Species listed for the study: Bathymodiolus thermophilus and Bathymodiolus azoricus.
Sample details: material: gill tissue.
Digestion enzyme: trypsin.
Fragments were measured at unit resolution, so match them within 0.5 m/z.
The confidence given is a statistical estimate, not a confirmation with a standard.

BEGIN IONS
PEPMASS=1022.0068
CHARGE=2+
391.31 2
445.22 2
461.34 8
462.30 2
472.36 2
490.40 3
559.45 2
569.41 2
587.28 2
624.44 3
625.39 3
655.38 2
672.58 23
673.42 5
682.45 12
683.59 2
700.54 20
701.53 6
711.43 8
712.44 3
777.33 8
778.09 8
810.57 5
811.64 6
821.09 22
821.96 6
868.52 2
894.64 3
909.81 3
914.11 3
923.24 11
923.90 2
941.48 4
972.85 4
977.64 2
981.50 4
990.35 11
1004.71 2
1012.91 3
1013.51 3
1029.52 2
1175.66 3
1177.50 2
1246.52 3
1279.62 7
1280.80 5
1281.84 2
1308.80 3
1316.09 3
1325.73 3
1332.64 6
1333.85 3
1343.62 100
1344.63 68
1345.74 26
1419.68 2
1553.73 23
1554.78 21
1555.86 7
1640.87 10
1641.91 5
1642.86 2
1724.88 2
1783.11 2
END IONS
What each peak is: y5 = 461.34 | y6 = 624.44 | y7 = 711.43 | y8 = 810.57 | y9 = 941.48 | y11 = 1175.66 | y12 = 1246.52 | y13 = 1343.62 | y15 = 1553.73 | y15 2+ = 777.33 | y16 = 1640.87 | y16 2+ = 821.09 | y17 2+ = 894.64 | y18 2+ = 923.24 | y19 2+ = 972.85 | b5 = 490.40 | b7 = 700.54 | b9 = 868.52 | b13 = 1332.64 | b14 = 1419.68 | b17 = 1724.88 | y13-H2O = 1325.73 | b5-H2O = 472.36 | b6-H2O = 569.41 | b7-H2O = 682.45 | a6 = 559.45 | a7 or y13 2+ = 672.58 | b7-H2O iso1 = 683.59 | b7 iso1 = 701.53 | y7 iso1 = 712.44 | y13 iso1 = 1344.63 | y15 iso1 = 1554.78 | y16 iso1 = 1641.91
Candidate: VVGFSPIPAM(ox)SMVSYAAGSR
Estimated confidence: 0.60
Other candidates: VVGFSPIPAMSM(ox)VSYAAGSR - 0.35